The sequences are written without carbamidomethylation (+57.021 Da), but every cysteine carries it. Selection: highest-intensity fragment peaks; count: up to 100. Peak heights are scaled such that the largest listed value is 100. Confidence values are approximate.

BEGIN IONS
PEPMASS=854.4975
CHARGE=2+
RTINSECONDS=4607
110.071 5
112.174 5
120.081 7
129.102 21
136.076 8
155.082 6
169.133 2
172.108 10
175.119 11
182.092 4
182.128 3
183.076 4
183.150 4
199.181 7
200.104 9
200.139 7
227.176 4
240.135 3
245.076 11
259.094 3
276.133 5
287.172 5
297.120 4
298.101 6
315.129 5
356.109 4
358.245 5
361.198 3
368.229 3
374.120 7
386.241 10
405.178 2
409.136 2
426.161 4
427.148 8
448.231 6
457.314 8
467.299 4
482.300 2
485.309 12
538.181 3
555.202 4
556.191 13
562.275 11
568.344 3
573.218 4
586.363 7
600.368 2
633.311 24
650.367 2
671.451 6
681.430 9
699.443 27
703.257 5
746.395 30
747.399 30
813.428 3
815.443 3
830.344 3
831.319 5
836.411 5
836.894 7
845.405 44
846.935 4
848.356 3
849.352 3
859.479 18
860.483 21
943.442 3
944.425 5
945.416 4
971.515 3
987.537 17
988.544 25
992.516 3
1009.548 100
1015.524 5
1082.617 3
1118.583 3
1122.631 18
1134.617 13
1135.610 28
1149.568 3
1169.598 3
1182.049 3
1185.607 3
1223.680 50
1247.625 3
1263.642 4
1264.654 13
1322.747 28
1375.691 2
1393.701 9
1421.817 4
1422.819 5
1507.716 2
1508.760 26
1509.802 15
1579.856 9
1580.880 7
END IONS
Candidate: KASVVTLPVYLNFTR 0.99
Elemental formula: C80H130N20O21
Precursor mass error: +5.0 ppm
Bond coverage: 9 of 14
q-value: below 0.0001
Source protein: Cytoplasmic dynein 1 heavy chain 1 (Dync1h1, Q9JHU4)
Position in protein: 4599-4613
Peak annotations: 1009.548: y(8) | 1223.680: y(10) | 1322.747: y(11) | 699.443: b(7) | 1122.631: y(9) | 485.309: b(5) | 175.119: y(1) | 386.241: b(4) | 681.430: b(7)-H2O | 136.076: Y immonium | 457.314: a(5) | 200.139: b(2) | 586.363: b(6) | 120.081: F immonium | 671.451: a(7) | 1422.819: y(12) isotope | 358.245: a(4) | 287.172: b(3) | 1421.817: y(12) | 467.299: b(5)-H2O | 568.344: b(6)-H2O | 368.229: b(4)-H2O | 813.428: y(6) | 182.128: b(2)-H2O | 992.516: y(8)-NH3 | 650.367: y(5)
Probable co-eluting peptide: QADEEFQILANSWR, 2+, precursor 853.92. Ions: 200.104: b(2) | 315.129: b(3) | 361.198: y(2) | 448.231: y(3) | 562.275: y(4) | 573.218: b(5) | 633.311: y(5) | 746.395: y(6) | 859.479: y(7) | 987.537: y(8) | 1263.642: y(10) | 1507.716: y(12)

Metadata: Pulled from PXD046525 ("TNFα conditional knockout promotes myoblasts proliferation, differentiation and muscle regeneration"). The sample was sourced from Mus musculus. The study asks how loss of TNFα in muscle affects myoblast differentiation and which proteins in the TNFα pathway change. Primary myoblasts from floxed control and TNFα conditional knockout mice were differentiated for 2 days, and their nuclear and cytoplasmic proteins were profiled separately. Sample details: material: primary myoblasts; genotype: floxed control (Tnf flox); time: 2 days differentiation; extract: nuclear protein fraction. The protease here was trypsin. Run on Orbitrap Exploris 480, fragmented with HCD.